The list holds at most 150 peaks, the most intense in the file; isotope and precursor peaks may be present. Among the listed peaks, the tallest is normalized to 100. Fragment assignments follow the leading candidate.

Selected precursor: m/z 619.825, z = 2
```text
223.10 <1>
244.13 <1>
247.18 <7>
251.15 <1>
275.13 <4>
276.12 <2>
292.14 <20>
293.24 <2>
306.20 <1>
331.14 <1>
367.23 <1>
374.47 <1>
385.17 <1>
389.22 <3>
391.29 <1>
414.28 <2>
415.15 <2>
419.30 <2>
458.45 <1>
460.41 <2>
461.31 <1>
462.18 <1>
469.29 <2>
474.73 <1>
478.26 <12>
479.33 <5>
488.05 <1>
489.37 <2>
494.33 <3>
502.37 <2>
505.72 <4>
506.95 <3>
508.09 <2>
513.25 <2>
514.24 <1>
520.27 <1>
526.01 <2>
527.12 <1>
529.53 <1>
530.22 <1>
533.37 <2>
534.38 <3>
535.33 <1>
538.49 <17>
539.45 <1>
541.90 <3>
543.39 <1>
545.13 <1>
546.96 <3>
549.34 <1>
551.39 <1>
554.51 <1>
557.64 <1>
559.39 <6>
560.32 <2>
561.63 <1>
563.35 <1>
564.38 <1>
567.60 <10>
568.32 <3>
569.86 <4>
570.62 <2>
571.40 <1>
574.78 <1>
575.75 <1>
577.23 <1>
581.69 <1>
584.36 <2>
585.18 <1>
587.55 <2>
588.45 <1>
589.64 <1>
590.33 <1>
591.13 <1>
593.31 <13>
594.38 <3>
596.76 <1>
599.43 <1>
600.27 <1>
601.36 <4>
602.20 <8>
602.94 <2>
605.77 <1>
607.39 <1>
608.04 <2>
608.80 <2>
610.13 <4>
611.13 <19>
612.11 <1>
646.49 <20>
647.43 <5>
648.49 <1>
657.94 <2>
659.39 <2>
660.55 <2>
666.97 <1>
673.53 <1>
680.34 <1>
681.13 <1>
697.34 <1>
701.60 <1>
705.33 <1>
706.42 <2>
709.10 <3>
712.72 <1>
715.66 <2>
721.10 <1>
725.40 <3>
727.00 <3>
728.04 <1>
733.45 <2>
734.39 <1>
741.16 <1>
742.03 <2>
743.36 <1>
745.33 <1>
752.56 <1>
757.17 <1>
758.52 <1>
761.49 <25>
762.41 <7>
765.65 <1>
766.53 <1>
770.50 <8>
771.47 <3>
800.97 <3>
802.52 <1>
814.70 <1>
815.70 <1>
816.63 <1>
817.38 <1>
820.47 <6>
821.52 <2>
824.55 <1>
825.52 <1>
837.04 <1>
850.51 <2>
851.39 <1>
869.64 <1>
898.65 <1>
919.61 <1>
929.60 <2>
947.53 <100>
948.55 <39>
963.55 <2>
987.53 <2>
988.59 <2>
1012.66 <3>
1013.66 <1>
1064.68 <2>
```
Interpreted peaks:
b2-NH3	275.13
b2	292.14
y3	389.22
b3	478.26
b3 M+1	479.33
y4	502.37
y9(2+)	538.49
y5	559.39
y5 M+1	560.32
b4	593.31
b4 M+1	594.38
precursor-H2O(2+)	611.13
y6	646.49
y6 M+1	647.43
y7	761.49
y7 M+1	762.41
b7	850.51
b7 M+1	851.39
y8	947.53
y8 M+1	948.55
b8	963.55
Match: YKWDSGLLTR 0.99
PTMs: none | Chemical formula: C57H87N15O16 | Theoretical neutral mass: 1237.6455 Da | Intensity explained: 57% | Backbone bonds with an ion: 8 of 9 | Protein match: Uncharacterized protein (CHLRE_07g322800v5, A0A2K3DJ58) | Location: 106-115 | Stretches of unproven order: T9-R10

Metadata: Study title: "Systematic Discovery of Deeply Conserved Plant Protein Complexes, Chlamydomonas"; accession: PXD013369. In terms of species, the sample is from Chlamydomonas reinhardtii. Conditions of this sample: run type: fraction series; strain: UTEX 2337 (cell wall-less); material: whole cells; extract: nuclear extract (CelLytic PN kit); method: size exclusion fractionation (BioSep-SEC-s4000), Orbitrap Fusion; fraction: 34. The digest was prepared with trypsin. Fragment tolerance: 0.5 m/z.